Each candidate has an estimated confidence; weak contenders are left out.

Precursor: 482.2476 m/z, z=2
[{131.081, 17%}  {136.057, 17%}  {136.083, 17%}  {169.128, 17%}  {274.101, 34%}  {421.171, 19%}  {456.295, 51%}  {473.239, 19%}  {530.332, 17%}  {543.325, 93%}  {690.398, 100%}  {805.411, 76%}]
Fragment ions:
ion	m/z
y4+	456.295
y5+ +S	543.325
y6+ +F	690.398
y7+ +D	805.411
b3+ +SAD	274.101
b4+ +F	421.171
a2+	131.081
precursor-H2O++	473.239
Match: SADFSPLAR, 99%
Backbone bonds with an ion: 4 of 8
Protein: UDP-N-acetylmuramoylalanine--D-glutamate ligase (murD, Q8X9Y9)
Protein's organism: Escherichia coli
Residues the ladder does not order: S1-A2, P6-R9

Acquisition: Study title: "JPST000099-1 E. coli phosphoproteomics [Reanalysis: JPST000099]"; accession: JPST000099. The biological material was derived from Escherichia coli. Sample conditions: extract: phosphopeptide enrichment. Enzyme: trypsin. Mass spectrometer used: TripleTOF 5600.